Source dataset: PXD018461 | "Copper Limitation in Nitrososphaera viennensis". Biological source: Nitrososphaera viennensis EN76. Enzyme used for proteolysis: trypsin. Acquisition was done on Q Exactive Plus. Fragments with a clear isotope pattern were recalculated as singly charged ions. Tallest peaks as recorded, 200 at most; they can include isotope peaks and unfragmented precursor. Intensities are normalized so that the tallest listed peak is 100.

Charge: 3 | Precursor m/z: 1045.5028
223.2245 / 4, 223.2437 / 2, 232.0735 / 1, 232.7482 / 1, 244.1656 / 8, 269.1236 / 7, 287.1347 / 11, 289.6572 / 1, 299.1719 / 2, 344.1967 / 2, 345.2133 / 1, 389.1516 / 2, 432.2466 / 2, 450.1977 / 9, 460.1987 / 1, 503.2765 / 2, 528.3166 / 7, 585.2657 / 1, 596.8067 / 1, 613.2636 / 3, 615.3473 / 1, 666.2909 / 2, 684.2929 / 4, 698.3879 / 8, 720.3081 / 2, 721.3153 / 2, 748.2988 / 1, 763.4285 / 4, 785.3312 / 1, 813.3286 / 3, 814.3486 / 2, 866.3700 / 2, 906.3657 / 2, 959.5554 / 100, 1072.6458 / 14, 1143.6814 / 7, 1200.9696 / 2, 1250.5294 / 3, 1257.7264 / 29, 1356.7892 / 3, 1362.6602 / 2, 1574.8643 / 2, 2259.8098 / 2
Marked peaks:
mz,ion
244.1656,y2 +PK
345.2133,y3 +T
432.2466,y4 +S
503.2765,y5 +A
763.4285,y7 +FI
959.5554,y9 +PV
1072.6458,y10 +I
1143.6814,y11 +A
1257.7264,y12 +N
1356.7892,y13 +V
1574.8643,y15 +AF
287.1347,b3 +GTQ
450.1977,b4 +Y
613.2636,b5 +Y
684.2929,b6 +A
813.3286,b7 +E
528.3166,y10-NH3 2+
269.1236,b3-H2O
666.2909,b6-H2O
866.3700,b8-H2O
585.2657,a5
232.0735,int(AC[Carbamidomethyl])
299.1719,int(NAI)
344.1967,int(PVF)
389.1516,int(C[Carbamidomethyl]LD)
615.3473,int(PVFIAS)
Rank 1: GTQYYAEAC[Carbamidomethyl]LDAGC[Carbamidomethyl]AFVNAIPVFIASTPK
Chance of being right: 99%
Also possible: n/a
Modifications: carbamidomethylation on C9 and carbamidomethylation on C14
Formula: C141H212N34O43S2
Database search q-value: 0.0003
Measured neutral mass: 3133.487 Da
Order taken from the database: G1-Q3, A8-C14, A15-F16, P21-V22, F23-I24, P28-K29